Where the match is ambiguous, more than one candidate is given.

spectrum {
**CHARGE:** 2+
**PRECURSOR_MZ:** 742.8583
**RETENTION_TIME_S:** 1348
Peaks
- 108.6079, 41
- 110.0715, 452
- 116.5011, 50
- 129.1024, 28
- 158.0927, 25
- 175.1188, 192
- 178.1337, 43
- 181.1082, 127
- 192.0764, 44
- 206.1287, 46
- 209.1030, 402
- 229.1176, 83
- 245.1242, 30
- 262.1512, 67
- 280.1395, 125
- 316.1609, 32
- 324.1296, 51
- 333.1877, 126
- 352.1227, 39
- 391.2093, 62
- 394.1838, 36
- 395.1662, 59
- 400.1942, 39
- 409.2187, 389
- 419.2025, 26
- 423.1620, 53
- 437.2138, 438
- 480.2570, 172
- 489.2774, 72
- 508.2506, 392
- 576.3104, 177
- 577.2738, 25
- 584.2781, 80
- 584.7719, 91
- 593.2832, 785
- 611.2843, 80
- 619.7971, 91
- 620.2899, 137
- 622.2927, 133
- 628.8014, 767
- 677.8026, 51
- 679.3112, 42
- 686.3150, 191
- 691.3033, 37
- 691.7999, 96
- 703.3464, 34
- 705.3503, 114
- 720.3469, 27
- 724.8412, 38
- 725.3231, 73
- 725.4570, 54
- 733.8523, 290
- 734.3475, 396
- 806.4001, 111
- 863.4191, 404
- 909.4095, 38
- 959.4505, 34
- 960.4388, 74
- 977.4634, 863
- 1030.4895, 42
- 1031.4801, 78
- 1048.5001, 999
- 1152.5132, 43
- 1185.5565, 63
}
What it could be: {"LDAHANGTESGVASR": "99%"}
Modified residues: none
Chemical formula: C59H97N21O24
Precursor error: +0.3 ppm
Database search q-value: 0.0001
Protein's organism: Marchantia polymorpha
Neutral mass: 1483.702 Da
Order taken from the database: G11-V12
Matched peaks: 110.0715 immonium H, 158.0927 y1-NH3, 175.1188 y1, 181.1082 internal AH-CO, 209.1030 internal AH, 229.1176 b2, 245.1242 y2-NH3, 262.1512 y2, 280.1395 internal AHA, 316.1609 y3-NH3, 324.1296 internal DAH, 333.1877 y3, 394.1838 internal AHAN, 395.1662 internal DAHA, 409.2187 a4, 419.2025 b4-H2O, 437.2138 b4, 480.2570 a5, 489.2774 y5, 508.2506 b5, 576.3104 y6, 584.2781 y12-H2O 2+, 584.7719 y12-NH3 2+, 593.2832 y12 2+, 619.7971 y13-H2O 2+, 620.2899 y13-NH3 2+, 622.2927 b6, 628.8014 y13 2+, 677.8026 y14-NH3 2+, 679.3112 b7, 686.3150 y14 2+, 705.3503 y7, 733.8523 parent-H2O 2+, 734.3475 parent-NH3 2+, 806.4001 y8, 863.4191 y9, 909.4095 b9, 959.4505 y10-H2O, 960.4388 y10-NH3, 977.4634 y10, 1030.4895 y11-H2O, 1031.4801 y11-NH3, 1048.5001 y11, 1185.5565 y12

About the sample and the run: Sample species: Marchantia polymorpha. Experimental condition: run type: fraction series; material: thallus with rhizoids; pooled conditions: Tak-1, Tak-2, Mpfer-1, Mpmri-1; extract: strong cation exchange fractionation; fraction: SCX fraction 7. Proteins were digested with trypsin. Fragment spectra were generated by HCD and measured on Q Exactive Plus.